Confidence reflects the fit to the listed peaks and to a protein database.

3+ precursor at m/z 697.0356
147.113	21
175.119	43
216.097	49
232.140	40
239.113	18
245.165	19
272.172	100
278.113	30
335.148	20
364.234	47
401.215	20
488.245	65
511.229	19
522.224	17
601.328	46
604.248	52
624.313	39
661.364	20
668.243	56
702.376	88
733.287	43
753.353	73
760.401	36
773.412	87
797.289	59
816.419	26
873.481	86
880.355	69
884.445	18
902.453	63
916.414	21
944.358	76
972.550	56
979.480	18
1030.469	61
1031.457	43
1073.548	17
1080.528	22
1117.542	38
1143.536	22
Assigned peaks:
175.12: y1
272.17: y2
401.22: y3
488.25: y4
601.33: y5
702.38: y6
773.41: y7
902.45: y8
1117.54: y10
364.23: b3
760.40: b7
873.48: b8
972.55: b9
884.45: y8-H2O
216.10: int(SQ)
Peptide matches: {"LLHPSPDLVSQEATLSEPR": 0.99}
Formula: C91H149N25O31
Calculated mass: 2088.0851 Da
Precursor mass error: -0.1 ppm
Neutral mass: 2088.085 Da
Order not fixed by the main ion series: L1-H3, P4-D7, S10-Q11
Apparently also in the isolation window: THNSALEYNIFEGM(ox)EC(cam)R [z=3] - b2 239.11, y2 335.15, b5 511.23, b6 624.31, y5 668.24, b7 753.35, y6 797.29, b8 916.41, y7 944.36, b10 1143.54

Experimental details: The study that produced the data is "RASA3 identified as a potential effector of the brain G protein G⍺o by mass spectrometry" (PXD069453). Derived from Mus musculus. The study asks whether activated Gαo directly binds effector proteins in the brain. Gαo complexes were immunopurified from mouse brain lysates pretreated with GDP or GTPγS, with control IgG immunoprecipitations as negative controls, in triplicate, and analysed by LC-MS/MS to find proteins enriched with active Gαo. The sample: material: whole brain lysate immunoprecipitate; treatment: anti-Gαo IP, GTPγS; dose: 100 µM nucleotide; extract: gel plug in-gel tryptic digest. Digestion of the proteins employed trypsin. Fragmentation by HCD; spectra measured on Q Exactive Plus.